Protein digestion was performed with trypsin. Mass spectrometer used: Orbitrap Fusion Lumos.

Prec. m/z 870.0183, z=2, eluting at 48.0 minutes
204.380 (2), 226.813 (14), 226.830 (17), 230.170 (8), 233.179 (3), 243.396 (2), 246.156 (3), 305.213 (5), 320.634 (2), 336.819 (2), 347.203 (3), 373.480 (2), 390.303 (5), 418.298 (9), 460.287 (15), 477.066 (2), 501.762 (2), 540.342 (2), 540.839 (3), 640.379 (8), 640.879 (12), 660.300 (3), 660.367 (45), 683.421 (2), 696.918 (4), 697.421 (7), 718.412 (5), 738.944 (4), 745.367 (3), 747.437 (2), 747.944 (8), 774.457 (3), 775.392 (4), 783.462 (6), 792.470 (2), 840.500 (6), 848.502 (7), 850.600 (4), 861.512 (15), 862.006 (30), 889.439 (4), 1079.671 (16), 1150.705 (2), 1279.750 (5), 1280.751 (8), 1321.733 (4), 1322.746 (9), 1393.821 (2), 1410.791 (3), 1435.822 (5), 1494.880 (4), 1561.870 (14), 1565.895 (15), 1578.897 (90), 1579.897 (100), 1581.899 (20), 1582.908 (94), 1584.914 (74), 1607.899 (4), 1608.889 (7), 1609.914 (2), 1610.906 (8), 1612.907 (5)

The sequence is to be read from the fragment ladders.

Precursor: m/z 870.0183; charge: 2+; neutral mass: 1738.022 Da.

y ladder, read from the C-terminal end, beginning with water plus a proton (19.018):
y2 246.156: +227.138 = a mass that would fit A + R, or L/I + N, or Q + V
y3 347.203: +101.047 = T
y4 460.287: +113.084 = L/I
y6 660.367: +200.080 = a mass that would fit A + E, or C + P
y7 775.392: +115.025 = D
y8 889.439: +114.047 = N
y9 1321.733: +432.294 = K(+304.21)
The gap from the last y ion to the whole peptide (MH+) is 417.30, which corresponds to L/I with the terminal +304.21

Reading from the N-terminal end, the b series starts at a proton (1.007):
b1 418.298: +417.291 = L/I with the terminal +304.21
b2 850.600: +432.302 = K(+304.21)
b4 1079.671: +229.071 = a mass that would fit D + N
b5 1150.705: +71.034 = A
b6 1279.750: +129.045 = E

The steps fix [+304.2071]-LK[+304.2071]NDAELT[227.138 Da], where a mass stands for residues that they leave open. L is written for L/I.

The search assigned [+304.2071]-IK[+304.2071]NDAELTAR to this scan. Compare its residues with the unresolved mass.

Gap 227.138 -> AR (227.138)
The whole peptide comes to 1738.023 Da, against 1738.022 measured.

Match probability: 0.99
Peak labels:
246.156 → y2
347.203 → y3
460.287 → y4
660.367 → y6
775.392 → y7
889.439 → y8
1321.733 → y9
418.298 → b1
850.600 → b2
1079.671 → b4
1150.705 → b5
1279.750 → b6
640.379 → b6²⁺
696.918 → b7²⁺
747.437 → b8²⁺
774.457 → b9-NH3²⁺
390.303 → a1
861.512 → p-NH3²⁺
305.213 → whole tag
640.879 → b6²⁺ M+1
862.006 → p-NH3²⁺ M+1
1280.751 → b6 M+1